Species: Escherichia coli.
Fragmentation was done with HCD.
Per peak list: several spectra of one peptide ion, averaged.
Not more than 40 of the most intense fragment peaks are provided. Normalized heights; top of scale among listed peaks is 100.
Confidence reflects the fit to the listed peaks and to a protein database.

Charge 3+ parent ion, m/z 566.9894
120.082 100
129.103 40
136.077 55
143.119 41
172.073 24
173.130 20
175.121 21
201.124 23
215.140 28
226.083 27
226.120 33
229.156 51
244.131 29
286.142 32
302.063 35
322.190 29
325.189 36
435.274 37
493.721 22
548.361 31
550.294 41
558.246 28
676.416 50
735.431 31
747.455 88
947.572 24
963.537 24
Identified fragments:
F immonium	120.08
y6	747.46
y5	676.42
y3	435.27
int. PAGV	325.19
int. PAG	226.12
y4	548.36
y2	322.19
b2-18	226.08
y8	947.57
Top hit: ENPAGVIASLAQILRF
Probability: 0.90
Modified residues: none | Elemental formula: C77H127N21O22 | Calculated mass: 1697.9465 Da | Explained intensity: 46% | Bond coverage: 6 of 15 | Protein match: 2-succinyl-6-hydroxy-2,4-cyclohexadiene-1-carboxylate synthase (menH, P37355) | Species: Escherichia coli